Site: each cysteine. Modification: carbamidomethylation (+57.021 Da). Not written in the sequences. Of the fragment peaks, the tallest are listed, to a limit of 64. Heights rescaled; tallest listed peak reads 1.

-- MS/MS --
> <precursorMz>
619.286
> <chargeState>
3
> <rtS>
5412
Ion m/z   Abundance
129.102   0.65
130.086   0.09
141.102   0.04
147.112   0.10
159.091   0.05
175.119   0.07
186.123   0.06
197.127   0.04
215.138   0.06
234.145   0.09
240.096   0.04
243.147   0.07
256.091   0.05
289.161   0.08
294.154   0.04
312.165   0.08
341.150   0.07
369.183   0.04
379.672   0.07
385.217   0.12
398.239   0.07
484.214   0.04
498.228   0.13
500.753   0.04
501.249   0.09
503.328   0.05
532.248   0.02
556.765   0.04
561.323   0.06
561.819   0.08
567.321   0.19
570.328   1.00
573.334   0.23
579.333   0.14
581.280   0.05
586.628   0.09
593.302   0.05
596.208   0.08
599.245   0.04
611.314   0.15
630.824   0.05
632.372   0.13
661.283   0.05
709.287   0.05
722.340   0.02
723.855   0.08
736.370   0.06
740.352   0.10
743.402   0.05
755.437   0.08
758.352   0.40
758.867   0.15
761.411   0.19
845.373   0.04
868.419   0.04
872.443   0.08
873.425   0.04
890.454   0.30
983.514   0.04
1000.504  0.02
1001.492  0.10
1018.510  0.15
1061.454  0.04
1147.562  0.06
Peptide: GGKS(ph)GELEQEEERLSK (99%)
PTMs: phosphorylation on S4
Molecular formula: C72H123N22O33P
Cleavages seen: 11 of 15
Neutral mass: 1854.836 Da
Order not fixed by the main ion series: G1-K3, G5-E6, R13-L14
Assignments: y1 at 147.112; y2 at 234.145; y4 at 503.328; y5 at 632.372; y6 at 761.411; y7 at 890.454; y8 at 1018.510; y9 at 1147.562; y10++ at 630.824; y12++ at 723.855; b3 at 243.147; b6 at 596.208; b7 at 709.287; y1-H2O at 129.102; y1-NH3 at 130.086; y6-H2O at 743.402; y7-H2O at 872.443; y7-NH3 at 873.425; y8-H2O at 1000.504; y8-NH3 at 1001.492; y8-H2O++ at 500.753; y8-NH3++ at 501.249; b4-H3PO4 at 312.165; b5-H3PO4 at 369.183; b6-H3PO4 at 498.228; b7-H3PO4 at 611.314; b8-H3PO4 at 740.352; b9-H3PO4 at 868.419; parent-H3PO4+++ at 586.628

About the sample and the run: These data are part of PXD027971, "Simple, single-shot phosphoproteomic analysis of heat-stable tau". Organisms in this study: Macaca mulatta and Rattus norvegicus. The study develops an antibody-free, single-shot LC-MS/MS method to profile phosphorylation across the whole heat-stable tau protein, first in young versus aged rat frontal cortex and then in rhesus macaque prefrontal cortex. Macaques of different ages, young (<18 years) and aged (>18 years), including an aged animal with known low tau phosphorylation, were analysed. Each sample was run as total lysate and after TiO2 phosphopeptide enrichment, using either DTT or TCEP reduction. Sample conditions: material: dorsolateral prefrontal cortex; time: 19.5 years of age; age group: aged, low tau phosphorylation; extract: heat-stable fraction, TiO2 phosphopeptide enrichment. Digestion enzyme: trypsin. The instrument in this experiment was Q Exactive.